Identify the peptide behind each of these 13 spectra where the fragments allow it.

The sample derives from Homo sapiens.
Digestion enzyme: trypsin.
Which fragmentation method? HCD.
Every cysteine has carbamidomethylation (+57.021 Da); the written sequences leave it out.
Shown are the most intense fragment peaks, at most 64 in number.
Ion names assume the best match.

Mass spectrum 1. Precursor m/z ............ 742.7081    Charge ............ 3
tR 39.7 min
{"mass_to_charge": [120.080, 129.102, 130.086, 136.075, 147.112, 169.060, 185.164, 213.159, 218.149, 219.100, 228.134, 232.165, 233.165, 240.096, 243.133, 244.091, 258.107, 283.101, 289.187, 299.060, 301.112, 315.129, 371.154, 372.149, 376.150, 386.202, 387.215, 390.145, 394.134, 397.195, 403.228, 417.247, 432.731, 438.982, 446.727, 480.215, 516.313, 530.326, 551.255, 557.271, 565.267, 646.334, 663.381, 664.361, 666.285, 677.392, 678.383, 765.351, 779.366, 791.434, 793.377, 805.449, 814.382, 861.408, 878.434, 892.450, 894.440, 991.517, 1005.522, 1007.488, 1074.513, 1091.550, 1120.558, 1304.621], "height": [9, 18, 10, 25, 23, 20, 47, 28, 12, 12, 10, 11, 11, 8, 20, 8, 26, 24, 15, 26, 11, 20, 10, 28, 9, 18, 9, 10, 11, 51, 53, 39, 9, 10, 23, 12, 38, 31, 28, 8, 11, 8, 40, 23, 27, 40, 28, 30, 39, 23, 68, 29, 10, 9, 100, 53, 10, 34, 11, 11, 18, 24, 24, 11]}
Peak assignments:
imm. F	120.080
y1-H2O	129.102
y1-NH3	130.086
y1	147.112
y2	218.149
internal EGN-H2O	283.101
y3	289.187
internal EGN	301.112
internal NEQ	372.149
y4-NH3	386.202
b7++	397.195
y4	403.228
b8++	446.727
y5	516.313
b5	551.255
b6-H2O	646.334
y6	663.381
y7	791.434
b7	793.377
b8	892.450
b9	1005.522
y10-NH3	1074.513
y10	1091.550
Proposed sequence: LGEHNIEVLEGNEQFINAAK selected as M+1
Reliability: highly likely
Modifications: none | Residues the ladder does not order: L1-N5, I6-E7, G11-E13

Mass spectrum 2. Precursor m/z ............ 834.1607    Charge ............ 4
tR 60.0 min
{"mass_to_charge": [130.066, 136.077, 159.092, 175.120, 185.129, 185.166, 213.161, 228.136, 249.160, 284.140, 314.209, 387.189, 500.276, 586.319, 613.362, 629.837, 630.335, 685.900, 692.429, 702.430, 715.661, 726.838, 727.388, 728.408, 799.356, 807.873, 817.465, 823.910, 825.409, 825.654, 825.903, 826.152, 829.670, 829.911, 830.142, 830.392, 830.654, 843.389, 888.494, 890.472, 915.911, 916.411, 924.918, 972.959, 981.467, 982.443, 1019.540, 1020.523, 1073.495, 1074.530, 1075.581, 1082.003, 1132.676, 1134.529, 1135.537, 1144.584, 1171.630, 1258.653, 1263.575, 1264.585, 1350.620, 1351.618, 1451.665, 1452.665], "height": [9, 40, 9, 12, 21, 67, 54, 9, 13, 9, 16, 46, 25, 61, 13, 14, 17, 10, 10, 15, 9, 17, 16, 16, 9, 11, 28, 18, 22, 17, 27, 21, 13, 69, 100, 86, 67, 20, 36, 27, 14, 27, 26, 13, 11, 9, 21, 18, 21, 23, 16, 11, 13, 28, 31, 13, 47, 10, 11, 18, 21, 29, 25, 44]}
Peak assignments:
imm. Y	136.077
imm. W	159.092
y1	175.120
internal EELK	500.276
y10++	586.319
y11++	629.837
y11++ isotope	630.335
y6	702.430
b13-NH3++	799.356
b13++	807.873
y7	817.465
precursor-NH3++++	829.911
b14++	843.389
y8	888.494
b15-H2O++	915.911
b15-NH3++	916.411
b15++	924.918
b16-NH3++	972.959
b16++	981.467
b18-NH3++	1073.495
b18++	1082.003
y10	1171.630
y11	1258.653
Proposed sequence: QEELKRLEENDDDAYLNSPWADNTALKR
Reliability: highly likely
Modifications: none | Error: +6.8 ppm | Source protein: Cilia- and flagella-associated protein 298 (CFAP298, P57076) | Residues: 250-277 | Residues the ladder does not order: Q1-D13, P19-W20, N23-K27

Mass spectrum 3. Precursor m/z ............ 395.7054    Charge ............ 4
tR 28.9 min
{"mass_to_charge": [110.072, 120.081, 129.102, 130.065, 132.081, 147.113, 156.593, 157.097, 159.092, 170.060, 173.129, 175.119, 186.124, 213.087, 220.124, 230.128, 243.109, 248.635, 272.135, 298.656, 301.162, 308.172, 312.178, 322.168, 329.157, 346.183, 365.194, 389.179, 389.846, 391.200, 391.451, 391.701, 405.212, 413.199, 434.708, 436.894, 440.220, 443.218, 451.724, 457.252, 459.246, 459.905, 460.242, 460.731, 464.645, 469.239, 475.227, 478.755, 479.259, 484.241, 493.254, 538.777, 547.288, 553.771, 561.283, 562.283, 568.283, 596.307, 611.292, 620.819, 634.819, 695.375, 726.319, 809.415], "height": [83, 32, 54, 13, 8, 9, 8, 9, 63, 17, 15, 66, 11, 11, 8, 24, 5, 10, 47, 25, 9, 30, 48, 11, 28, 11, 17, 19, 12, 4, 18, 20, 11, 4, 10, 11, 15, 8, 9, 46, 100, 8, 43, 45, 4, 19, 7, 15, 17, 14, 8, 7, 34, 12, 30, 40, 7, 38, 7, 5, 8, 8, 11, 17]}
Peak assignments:
imm. H	110.072
imm. F	120.081
y2++	156.593
imm. W	159.092
y1	175.119
internal GK	186.124
b4-H2O++	220.124
y3++	230.128
internal QN	243.109
b2	272.135
y4++	298.656
a3	301.162
y2	312.178
b5++	322.168
b3	329.157
precursor-H2O++++	391.200
precursor-NH3++++	391.451
precursor-NH3++++ isotope	391.701
y6++	405.212
b7-NH3++	434.708
y10+++	436.894
b4-NH3	440.220
b7++	443.218
b4	457.252
y3	459.246
y7-NH3++	460.731
y7++	469.239
b8-NH3++	484.241
y8-NH3++	553.771
b9++	561.283
y8++	562.283
y4	596.307
b10++	634.819
y5	695.375
y6	809.415
Proposed sequence: RDGKWQNVHFHR
Reliability: almost certain
Modifications: none | Error: +0.5 ppm | Source protein: Calcium/calmodulin-dependent protein kinase type II subunit delta (CAMK2D, Q13557) | Residues: 458-469 | Residues the ladder does not order: R1-D2

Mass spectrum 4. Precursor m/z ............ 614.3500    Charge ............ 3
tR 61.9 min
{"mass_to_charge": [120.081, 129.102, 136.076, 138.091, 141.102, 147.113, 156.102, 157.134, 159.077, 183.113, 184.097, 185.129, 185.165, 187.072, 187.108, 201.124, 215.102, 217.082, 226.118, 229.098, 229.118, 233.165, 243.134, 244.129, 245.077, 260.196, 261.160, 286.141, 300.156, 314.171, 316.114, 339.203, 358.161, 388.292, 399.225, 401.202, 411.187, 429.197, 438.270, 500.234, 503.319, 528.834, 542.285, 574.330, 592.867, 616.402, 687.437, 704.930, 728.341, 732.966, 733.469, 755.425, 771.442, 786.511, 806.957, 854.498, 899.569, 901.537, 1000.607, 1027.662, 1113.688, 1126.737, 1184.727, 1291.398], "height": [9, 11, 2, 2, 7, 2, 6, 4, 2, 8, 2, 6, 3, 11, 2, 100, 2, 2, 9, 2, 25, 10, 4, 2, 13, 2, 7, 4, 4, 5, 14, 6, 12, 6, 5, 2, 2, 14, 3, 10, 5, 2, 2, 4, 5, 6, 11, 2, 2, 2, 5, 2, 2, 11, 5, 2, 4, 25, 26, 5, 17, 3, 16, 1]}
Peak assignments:
y1-H2O	129.102
y1	147.113
internal LA-CO	157.134
internal AD-CO	159.077
internal LA	185.129
internal AD	187.072
internal VD-CO	187.108
a2	201.124
internal VD	215.102
internal DE-CO	217.082
b2	229.118
internal EL	243.134
internal DK	244.129
internal DE	245.077
y2	260.196
internal DVA	286.141
b3	300.156
internal ELA	314.171
internal ADE	316.114
internal DEL	358.161
y3	388.292
internal ALVD	399.225
internal LADE	429.197
y4	503.319
y11++	592.867
y5	616.402
y6	687.437
y13-H2O++	704.930
b7	728.341
y14++	771.442
y7	786.511
y15++	806.957
y16-H2O++	854.498
y8	901.537
y9	1000.607
y10	1113.688
y11	1184.727
Proposed sequence: DLADELALVDVALDKLK
Reliability: almost certain
Modifications: none | Error: +4.8 ppm | Source protein: L-lactate dehydrogenase C chain (LDHC, P07864) | Residues: 43-59 | Residues the ladder does not order: D1-L2, D4-L6

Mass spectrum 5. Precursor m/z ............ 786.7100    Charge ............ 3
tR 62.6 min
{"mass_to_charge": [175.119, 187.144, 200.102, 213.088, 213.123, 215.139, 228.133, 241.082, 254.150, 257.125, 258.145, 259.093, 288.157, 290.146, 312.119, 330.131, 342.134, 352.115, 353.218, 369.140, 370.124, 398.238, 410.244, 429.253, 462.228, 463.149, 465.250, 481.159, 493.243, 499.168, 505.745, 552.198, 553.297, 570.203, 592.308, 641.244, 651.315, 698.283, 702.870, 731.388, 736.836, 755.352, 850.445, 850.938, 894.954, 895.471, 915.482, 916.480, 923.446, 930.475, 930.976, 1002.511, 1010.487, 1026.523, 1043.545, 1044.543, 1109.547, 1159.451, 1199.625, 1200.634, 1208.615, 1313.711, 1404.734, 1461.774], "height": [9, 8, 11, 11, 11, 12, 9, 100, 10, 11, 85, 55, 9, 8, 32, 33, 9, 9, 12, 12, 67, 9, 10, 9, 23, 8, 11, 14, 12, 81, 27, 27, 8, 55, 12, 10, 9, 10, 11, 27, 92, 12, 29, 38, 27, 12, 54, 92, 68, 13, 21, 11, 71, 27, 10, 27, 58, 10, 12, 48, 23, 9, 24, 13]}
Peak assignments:
internal AQ	200.102
a2	213.088
b2	241.082
internal GPV	254.150
internal QQ	257.125
internal EE	259.093
internal EEA-H2O	312.119
internal EEA	330.131
a3	342.134
b3-H2O	352.115
internal GPVV	353.218
b3	370.124
y8++	462.228
b4-H2O	481.159
b4	499.168
y9++	505.745
b5-H2O	552.198
y4	553.297
b5	570.203
b6	641.244
y13++	702.870
y14++	731.388
y6	755.352
y16-H2O++	850.445
y16-NH3++	850.938
y17++	894.954
y8	923.446
y18++	930.475
y18++ isotope	930.976
y9	1010.487
y10	1109.547
y11	1208.615
y13	1404.734
y14	1461.774
Proposed sequence: [-17.0265]-QEEEAAQQGPVVVSPASDYKDK
Reliability: almost certain
Modifications: cyclisation to pyroglutamate on the N-terminus | Error: +2.5 ppm | Source protein: Sperm-associated antigen 7 (SPAG7, O75391) | Residues: 145-166 | Residues the ladder does not order: Q1-E2, P10-V11, P15-A16, S17-D18, Y19-K22

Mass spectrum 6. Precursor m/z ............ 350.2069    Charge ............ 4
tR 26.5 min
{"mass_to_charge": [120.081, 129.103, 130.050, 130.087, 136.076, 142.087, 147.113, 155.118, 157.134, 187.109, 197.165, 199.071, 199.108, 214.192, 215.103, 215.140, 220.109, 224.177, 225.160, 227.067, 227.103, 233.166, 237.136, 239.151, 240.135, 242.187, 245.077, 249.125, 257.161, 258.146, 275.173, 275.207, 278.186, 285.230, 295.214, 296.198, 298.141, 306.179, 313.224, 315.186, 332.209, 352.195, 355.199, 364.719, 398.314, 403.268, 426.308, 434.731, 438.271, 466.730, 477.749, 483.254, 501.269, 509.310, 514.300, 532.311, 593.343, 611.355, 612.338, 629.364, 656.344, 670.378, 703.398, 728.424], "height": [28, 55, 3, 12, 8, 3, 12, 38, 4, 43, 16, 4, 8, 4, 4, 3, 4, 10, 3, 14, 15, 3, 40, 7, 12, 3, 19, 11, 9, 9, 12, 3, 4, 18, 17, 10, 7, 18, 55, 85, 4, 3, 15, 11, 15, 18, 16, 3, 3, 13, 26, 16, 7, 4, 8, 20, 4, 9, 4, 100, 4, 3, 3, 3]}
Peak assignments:
y1-H2O	129.103
y1-NH3	130.087
y1	147.113
internal DV-CO	187.109
internal PE-CO	199.108
a2	214.192
internal DV	215.103
b2-H2O	224.177
b2-NH3	225.160
internal ED-H2O	227.067
internal PE	227.103
b2	242.187
internal ED	245.077
y2-H2O	257.161
y2-NH3	258.146
y2	275.173
a3	285.230
b3-H2O	295.214
b3-NH3	296.198
y5-H2O++	306.179
b3	313.224
y5++	315.186
internal PEK	355.199
y6++	364.719
a4	398.314
y3	403.268
b4	426.308
y8-H2O++	477.749
internal PEKQ	483.254
y4-H2O	514.300
y4	532.311
y5-H2O	611.355
y5-NH3	612.338
y5	629.364
b6	670.378
Proposed sequence: KIALEDVPEKQK
Reliability: almost certain
Modifications: none | Error: +4.2 ppm | Source protein: mRNA cap guanine-N(7) methyltransferase (RNMT, O43148) | Residues: 128-139 | Residues the ladder does not order: K1-I2, E5-D6

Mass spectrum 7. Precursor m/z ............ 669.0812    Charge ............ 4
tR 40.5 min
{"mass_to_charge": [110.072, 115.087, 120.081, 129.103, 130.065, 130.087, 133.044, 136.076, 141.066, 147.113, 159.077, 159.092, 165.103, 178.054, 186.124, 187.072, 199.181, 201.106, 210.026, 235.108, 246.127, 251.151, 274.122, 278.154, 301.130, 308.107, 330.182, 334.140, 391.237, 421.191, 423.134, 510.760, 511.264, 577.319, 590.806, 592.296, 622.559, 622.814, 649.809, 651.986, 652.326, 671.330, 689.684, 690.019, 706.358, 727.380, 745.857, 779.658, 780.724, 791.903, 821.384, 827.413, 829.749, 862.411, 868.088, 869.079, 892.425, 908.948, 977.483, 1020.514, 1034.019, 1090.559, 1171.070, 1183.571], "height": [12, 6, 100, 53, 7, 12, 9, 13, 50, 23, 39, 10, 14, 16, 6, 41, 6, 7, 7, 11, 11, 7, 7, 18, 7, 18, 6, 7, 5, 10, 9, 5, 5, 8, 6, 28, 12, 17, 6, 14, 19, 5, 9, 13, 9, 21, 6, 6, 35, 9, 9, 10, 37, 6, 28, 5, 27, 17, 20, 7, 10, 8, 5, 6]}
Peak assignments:
imm. H	110.072
imm. F	120.081
y1-H2O	129.103
y1-NH3	130.087
imm. C(cam)	133.044
imm. Y	136.076
y1	147.113
a2	159.077
imm. W	159.092
internal GK	186.124
b2	187.072
internal YA	235.108
internal CI-CO	246.127
internal IH	251.151
internal CI	274.122
y2	278.154
internal HY	301.130
internal FC	308.107
b3	334.140
y3	391.237
internal FCI	421.191
internal DFC	423.134
y8++	510.760
y8++ isotope	511.264
y4	577.319
y9++	592.296
y20++++	622.559
y20++++ isotope	622.814
y10++	649.809
y16+++	651.986
y16+++ isotope	652.326
y17+++	689.684
y17+++ isotope	690.019
y5	706.358
y18+++	727.380
b13++	745.857
y19+++	780.724
y13++	791.903
y6	821.384
y14++	827.413
y20+++	829.749
y21+++	868.088
y7	892.425
y15++	908.948
y16++	977.483
y8	1020.514
y17++	1034.019
y18++	1090.559
y9	1183.571
Proposed sequence: ADFCIIHYAGKVDYKADEWLMK
Reliability: almost certain
Modifications: only the fixed ones | Error: +7.1 ppm | Residues the ladder does not order: G10-V12

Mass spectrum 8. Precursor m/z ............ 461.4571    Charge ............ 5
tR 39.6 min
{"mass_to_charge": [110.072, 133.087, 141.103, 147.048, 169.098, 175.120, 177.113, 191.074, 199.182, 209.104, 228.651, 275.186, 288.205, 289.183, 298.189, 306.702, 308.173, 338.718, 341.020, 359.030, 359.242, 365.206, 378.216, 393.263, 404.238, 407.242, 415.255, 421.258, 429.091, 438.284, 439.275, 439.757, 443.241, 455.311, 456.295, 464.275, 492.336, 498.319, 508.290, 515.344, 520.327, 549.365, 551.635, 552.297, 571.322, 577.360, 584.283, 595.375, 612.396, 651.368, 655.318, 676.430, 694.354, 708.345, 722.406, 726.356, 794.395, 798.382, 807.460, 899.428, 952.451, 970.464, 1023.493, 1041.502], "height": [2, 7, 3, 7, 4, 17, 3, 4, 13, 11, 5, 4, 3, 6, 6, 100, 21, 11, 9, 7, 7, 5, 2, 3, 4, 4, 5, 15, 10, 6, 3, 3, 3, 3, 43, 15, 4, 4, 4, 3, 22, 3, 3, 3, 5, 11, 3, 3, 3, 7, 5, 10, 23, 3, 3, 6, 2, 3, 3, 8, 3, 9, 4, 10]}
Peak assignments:
imm. H	110.072
internal PA-CO	141.103
internal PA	169.098
y1	175.120
b2	209.104
y5-NH3++	298.189
y5++	306.702
b3	308.173
a4	393.263
b4	421.258
internal PALR	438.284
internal ATNR	443.241
y8++	464.275
y4-NH3	498.319
y4	515.344
b5	520.327
y15+++	551.635
y5-NH3	595.375
y5	612.396
b6	651.368
b7	722.406
Proposed sequence: AHVIVMAATNRPN[+0.9840]SIDPALRR
Reliability: more likely than not
Lower-ranked matches: AHVIVMAATN[+0.9840]RPNSIDPALRR [less likely]; AHVIVMAATNRPNSIDPALRR selected as M+1 [less likely]
Source protein: Transitional endoplasmic reticulum ATPase (VCP, P55072) | Residues: 339-359

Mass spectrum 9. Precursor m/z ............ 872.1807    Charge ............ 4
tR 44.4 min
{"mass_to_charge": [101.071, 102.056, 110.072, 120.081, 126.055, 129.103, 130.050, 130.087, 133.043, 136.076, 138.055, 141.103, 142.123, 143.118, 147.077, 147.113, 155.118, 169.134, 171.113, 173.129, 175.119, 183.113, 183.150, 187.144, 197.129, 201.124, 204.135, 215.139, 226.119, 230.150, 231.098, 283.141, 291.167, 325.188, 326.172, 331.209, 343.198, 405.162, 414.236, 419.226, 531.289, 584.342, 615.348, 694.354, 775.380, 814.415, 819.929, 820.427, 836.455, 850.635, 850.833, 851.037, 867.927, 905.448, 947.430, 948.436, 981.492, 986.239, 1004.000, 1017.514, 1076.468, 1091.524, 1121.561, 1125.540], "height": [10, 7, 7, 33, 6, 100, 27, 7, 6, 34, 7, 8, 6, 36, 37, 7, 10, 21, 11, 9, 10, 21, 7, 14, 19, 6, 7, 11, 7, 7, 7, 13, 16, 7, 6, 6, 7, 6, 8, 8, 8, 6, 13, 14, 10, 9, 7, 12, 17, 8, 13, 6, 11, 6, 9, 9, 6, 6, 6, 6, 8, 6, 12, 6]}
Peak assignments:
imm. Q	101.071
imm. E	102.056
imm. F	120.081
y1-H2O	129.103
y1-NH3	130.087
imm. C(cam)	133.043
imm. Y	136.076
y1	147.113
a2	187.144
b2-H2O	197.129
y2	204.135
b2	215.139
y3	291.167
internal PVQ	325.188
b3-H2O	326.172
y4	419.226
y6	615.348
y7	775.380
precursor-NH3++++	867.927
y9	947.430
y9 isotope	948.436
y10	1076.468
Proposed sequence: ITEATKTVGSDTFYSFKYEIKEGDCPVQSGK
Reliability: highly likely
Modifications: only the fixed ones | Error: +6.6 ppm | Source protein: Kininogen-1 (KNG1, P01042) | Residues: 59-89 | Residues the ladder does not order: I1-T2, E3-K21, G23-D24, P26-V27

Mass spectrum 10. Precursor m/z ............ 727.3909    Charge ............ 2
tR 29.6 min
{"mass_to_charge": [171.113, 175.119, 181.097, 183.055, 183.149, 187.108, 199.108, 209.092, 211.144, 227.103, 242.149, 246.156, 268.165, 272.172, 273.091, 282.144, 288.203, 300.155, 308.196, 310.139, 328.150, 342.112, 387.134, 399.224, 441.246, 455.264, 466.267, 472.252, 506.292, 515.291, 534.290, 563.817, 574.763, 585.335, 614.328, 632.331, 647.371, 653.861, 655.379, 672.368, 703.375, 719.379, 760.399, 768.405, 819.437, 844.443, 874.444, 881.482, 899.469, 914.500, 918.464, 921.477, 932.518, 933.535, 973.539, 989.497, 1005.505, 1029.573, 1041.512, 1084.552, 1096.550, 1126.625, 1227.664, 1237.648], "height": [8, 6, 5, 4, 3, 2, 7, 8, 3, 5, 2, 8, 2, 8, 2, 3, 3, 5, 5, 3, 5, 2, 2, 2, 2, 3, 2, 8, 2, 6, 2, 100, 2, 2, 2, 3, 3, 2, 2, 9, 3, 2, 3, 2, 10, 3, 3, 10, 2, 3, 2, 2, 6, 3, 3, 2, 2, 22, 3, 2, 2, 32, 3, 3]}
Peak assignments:
y1	175.119
internal PL-CO	183.149
a2	199.108
b2-H2O	209.092
internal PL	211.144
b2	227.103
y2	246.156
a3	300.155
internal PPL	308.196
b3-H2O	310.139
b3	328.150
internal PPLF	455.264
y4	472.252
y9++	515.291
y10++	563.817
y5	585.335
y12-H2O++	653.861
internal PPLFSL	655.379
y6	672.368
y7	819.437
y8	932.518
y9	1029.573
y10	1126.625
y11	1227.664
Proposed sequence: [+42.0106]-SPTPPLFSLPEAR
Reliability: almost certain
Modifications: acetylation on the N-terminus | Error: +4.1 ppm | Source protein: THO complex subunit 1 (THOC1, Q96FV9) | Residues: 2-14 | Residues the ladder does not order: S1-P2, P10-E11

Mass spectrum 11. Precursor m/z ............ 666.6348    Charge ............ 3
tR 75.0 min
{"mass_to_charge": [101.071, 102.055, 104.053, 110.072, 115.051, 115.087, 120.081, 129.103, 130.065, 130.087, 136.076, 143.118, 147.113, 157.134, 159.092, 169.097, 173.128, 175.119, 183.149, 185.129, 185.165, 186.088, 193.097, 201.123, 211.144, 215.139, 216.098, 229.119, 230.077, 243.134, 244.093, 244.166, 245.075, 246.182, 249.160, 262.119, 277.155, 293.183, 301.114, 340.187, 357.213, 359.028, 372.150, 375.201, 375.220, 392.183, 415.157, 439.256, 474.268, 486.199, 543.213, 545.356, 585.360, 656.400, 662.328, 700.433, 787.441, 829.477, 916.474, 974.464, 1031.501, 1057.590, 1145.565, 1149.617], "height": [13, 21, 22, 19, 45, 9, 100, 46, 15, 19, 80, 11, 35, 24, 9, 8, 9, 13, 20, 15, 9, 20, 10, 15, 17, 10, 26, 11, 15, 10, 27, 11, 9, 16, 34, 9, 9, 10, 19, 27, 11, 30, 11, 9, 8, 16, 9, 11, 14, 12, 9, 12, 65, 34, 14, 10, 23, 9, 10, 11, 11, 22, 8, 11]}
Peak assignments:
imm. E	102.055
imm. M	104.053
b1	115.051
imm. F	120.081
y1-H2O	129.103
y1-NH3	130.087
imm. Y	136.076
y1	147.113
internal AP	169.097
internal PI-CO	183.149
b2	186.088
internal EV-CO	201.123
internal PI	211.144
internal IE-CO	215.139
internal EV	229.119
internal ND	230.077
internal IE	243.134
internal DAG	244.093
internal DE	245.075
y2	246.182
internal FN	262.119
y5++	293.183
internal AND	301.114
internal PIE	340.187
y3-H2O	357.213
internal ANDA	372.150
y3	375.220
b4	415.157
internal PIEV	439.256
b5	486.199
b6	543.213
y5	585.360
y6	656.400
y7	787.441
y8	916.474
y9	1031.501
y10	1145.565
Proposed sequence: [+43.0058]-AANDAGYFNDEMAPIEVK
Reliability: almost certain
Modifications: carbamylation on the N-terminus | Error: -0.5 ppm | Source protein: 3-ketoacyl-CoA thiolase, mitochondrial (ACAA2, P42765) | Residues: 192-209 | Residues the ladder does not order: N3-D4, Y7-F8, P14-I15
Probable second peptide in the scan: LYDLELIVNNK, charge 2, m/z 667.37; its peaks: b2 277.155, y3 375.201, b3 392.183, y4 474.268, y6 700.433, y7 829.477, y9 1057.590

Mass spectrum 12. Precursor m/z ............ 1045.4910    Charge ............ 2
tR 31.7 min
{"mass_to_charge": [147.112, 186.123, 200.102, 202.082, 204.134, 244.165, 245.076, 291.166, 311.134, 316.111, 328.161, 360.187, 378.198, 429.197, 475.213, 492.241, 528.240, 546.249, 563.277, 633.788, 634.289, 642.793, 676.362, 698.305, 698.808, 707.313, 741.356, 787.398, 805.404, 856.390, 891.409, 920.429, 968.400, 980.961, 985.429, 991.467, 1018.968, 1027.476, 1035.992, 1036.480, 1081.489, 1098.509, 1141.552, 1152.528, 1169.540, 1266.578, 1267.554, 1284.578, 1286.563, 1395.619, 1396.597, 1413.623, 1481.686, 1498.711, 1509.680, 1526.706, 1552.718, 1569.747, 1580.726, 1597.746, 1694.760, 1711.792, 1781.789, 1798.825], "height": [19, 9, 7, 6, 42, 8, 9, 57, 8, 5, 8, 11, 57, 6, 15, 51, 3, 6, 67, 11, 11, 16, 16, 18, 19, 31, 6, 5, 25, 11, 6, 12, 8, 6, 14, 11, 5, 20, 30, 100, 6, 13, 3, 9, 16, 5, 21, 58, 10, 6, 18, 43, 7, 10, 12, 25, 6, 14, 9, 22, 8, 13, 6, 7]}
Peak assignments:
y1	147.112
y2-H2O	186.123
b2	200.102
internal NS	202.082
y2	204.134
internal DE	245.076
y3	291.166
b3-NH3	311.134
internal ADE	316.111
b3	328.161
y4-H2O	360.187
y4	378.198
internal DELA	429.197
y5-NH3	475.213
y5	492.241
y6-NH3	546.249
y6	563.277
b11-H2O++	633.788
b11-H2O++ isotope	634.289
b11++	642.793
y7	676.362
b12-H2O++	698.305
b12-NH3++	698.808
b12++	707.313
b6	741.356
y8-H2O	787.398
y8	805.404
b7	856.390
y9	920.429
b8-NH3	968.400
y18++	980.961
b8	985.429
y10	991.467
precursor-H2O++	1035.992
precursor-NH3++	1036.480
b9-NH3	1081.489
b9	1098.509
b10-NH3	1152.528
b11-H2O	1266.578
b11-NH3	1267.554
b11	1284.578
b12-H2O	1395.619
b12-NH3	1396.597
b12	1413.623
a13	1498.711
b13-NH3	1509.680
b13	1526.706
a14	1569.747
b14-NH3	1580.726
b14	1597.746
b15-NH3	1694.760
b15	1711.792
b16-NH3	1781.789
b16	1798.825
Proposed sequence: QAQQERDELADEIANSSGK selected as M+1
Reliability: highly likely
Modifications: none | Source protein: Myosin-9 (MYH9, P35579) | Residues: 1698-1716 | Residues the ladder does not order: Q4-R6

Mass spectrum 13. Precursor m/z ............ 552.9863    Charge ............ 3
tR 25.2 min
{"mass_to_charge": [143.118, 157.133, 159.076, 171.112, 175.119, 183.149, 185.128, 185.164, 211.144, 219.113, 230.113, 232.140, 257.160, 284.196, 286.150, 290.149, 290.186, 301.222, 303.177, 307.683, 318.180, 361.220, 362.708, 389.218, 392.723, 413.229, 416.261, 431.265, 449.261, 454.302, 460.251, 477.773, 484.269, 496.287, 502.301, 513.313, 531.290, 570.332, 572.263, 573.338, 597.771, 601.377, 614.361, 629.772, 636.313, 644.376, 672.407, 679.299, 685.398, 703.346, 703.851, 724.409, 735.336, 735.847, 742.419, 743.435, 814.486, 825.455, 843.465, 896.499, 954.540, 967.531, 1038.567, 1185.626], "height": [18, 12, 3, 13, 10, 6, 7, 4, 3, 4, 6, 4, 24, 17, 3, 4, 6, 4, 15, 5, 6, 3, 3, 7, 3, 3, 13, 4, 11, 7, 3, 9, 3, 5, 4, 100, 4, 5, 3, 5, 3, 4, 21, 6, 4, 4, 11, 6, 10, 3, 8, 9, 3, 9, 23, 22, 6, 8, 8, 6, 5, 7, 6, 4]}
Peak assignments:
internal TG	159.076
y1	175.119
internal PI-CO	183.149
a2	185.128
internal PI	211.144
internal FA	219.113
internal ATG	230.113
y2	232.140
y5++	257.160
y3-NH3	286.150
internal FAA	290.149
y3	303.177
y6++	307.683
y8-H2O++	362.708
y9-H2O++	413.229
y4	416.261
b9-H2O++	449.261
b4	454.302
b10-H2O++	477.773
y11-H2O++	484.269
y5-NH3	496.287
y5	513.313
y6	614.361
b6	672.407
y7	685.398
y8-H2O	724.409
y8	742.419
b8	814.486
y9-H2O	825.455
y9	843.465
y10-H2O	896.499
b10-H2O	954.540
y11-H2O	967.531
y12-H2O	1038.567
y13-H2O	1185.626
Proposed sequence: [+42.0106]-AVLKFAAATGATPIAGR
Reliability: more likely than not
Lower-ranked matches: AVLK[+42.0106]FAAATGATPIAGR [less likely]